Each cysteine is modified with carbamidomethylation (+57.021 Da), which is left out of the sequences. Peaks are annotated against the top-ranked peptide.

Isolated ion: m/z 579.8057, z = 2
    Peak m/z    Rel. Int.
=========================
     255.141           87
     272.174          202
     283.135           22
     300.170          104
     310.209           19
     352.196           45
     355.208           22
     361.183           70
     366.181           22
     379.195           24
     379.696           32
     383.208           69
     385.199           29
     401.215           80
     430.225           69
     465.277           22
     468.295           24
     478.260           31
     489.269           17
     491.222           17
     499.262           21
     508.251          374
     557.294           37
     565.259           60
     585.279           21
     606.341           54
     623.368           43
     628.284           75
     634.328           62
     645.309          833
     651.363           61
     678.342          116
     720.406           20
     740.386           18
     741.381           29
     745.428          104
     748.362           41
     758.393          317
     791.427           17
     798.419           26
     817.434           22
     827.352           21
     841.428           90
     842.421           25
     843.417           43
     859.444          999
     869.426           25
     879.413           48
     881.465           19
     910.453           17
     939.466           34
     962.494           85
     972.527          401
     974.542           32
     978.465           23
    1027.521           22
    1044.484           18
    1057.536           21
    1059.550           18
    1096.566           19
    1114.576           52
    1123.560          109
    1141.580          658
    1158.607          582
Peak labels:
361.183,y3 +EGR
508.251,y4 +F
645.309,y5 +H
758.393,y6 +L
379.696,y6^2
859.444,y7 +T
430.225,y7^2
972.527,y8 +L
300.170,b2 +WL
401.215,b3 +T
651.363,b5 +LH
798.419,b6 +F
491.222,y4-NH3
628.284,y5-NH3
740.386,y6-H2O
841.428,y7-H2O
842.421,y7-NH3
478.260,y8-NH3^2
383.208,b3-H2O
272.174,a2
623.368,a5
1158.607,prec
352.196,int(TLH)
Best match: WLTLHFEGR [high, 99%]
Molecular formula: C55H79N15O13 | Monoisotopic mass: 1157.5982 Da | Error: -1.1 ppm | Cleavages seen: 6 of 8 | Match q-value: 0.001 | From protein: Protein-glutamine gamma-glutamyltransferase 2 (TGM2, P21980) | Location: 40-48 | Taxon: Homo sapiens | Termini: one end was not made by the enzyme | Order not shown by the fragments: E7-R9

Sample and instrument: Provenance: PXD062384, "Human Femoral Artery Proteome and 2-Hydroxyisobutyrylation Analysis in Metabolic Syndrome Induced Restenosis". The sample analysed here came from Homo sapiens. Cleaved with trypsin. Spectra were acquired on timsTOF Pro. Fragments with a clear isotope pattern were recalculated as singly charged ions.